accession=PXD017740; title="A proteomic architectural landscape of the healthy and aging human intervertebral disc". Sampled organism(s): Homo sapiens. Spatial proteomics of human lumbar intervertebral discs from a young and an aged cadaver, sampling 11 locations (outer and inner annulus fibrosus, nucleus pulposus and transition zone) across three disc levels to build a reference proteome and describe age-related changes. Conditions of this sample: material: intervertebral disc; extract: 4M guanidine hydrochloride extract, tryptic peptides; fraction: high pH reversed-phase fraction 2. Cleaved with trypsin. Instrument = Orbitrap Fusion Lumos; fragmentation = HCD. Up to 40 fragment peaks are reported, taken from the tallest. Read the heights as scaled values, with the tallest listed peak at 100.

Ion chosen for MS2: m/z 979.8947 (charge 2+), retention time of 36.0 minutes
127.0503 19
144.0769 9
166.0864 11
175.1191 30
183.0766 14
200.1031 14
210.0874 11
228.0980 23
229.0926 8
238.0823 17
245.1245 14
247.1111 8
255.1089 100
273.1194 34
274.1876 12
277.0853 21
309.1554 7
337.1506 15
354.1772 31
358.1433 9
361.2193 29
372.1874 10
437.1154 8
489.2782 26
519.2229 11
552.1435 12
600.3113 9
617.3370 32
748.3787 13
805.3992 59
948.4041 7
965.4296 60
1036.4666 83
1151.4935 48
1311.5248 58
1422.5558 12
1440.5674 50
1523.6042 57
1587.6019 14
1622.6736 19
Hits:
1. [Carbamidomethyl]-NTVM[Oxidation]EC[Carbamidomethyl]DAC[Carbamidomethyl]GMQQSVR [70%]
Neutral mass: 1957.775 Da
Fragment ions: 144.0769 -> a1, 175.1191 -> y1, 245.1245 -> a2, 247.1111 -> internal VM[Oxidation], 255.1089 -> b2-H2O, 273.1194 -> b2, 274.1876 -> y2, 277.0853 -> internal M[Oxidation]E, 354.1772 -> b3-H2O, 361.2193 -> y3, 372.1874 -> b3, 437.1154 -> internal M[Oxidation]EC[Carbamidomethyl], 489.2782 -> y4, 519.2229 -> b4, 552.1435 -> internal M[Oxidation]EC[Carbamidomethyl]D, 600.3113 -> y5-NH3, 617.3370 -> y5, 748.3787 -> y6, 805.3992 -> y7, 948.4041 -> y8-NH3, 965.4296 -> y8, 1036.4666 -> y9, 1151.4935 -> y10, 1311.5248 -> y11, 1422.5558 -> y12-H2O, 1440.5674 -> y12, 1523.6042 -> y13-CH4SO, 1587.6019 -> y13, 1622.6736 -> y14-CH4SO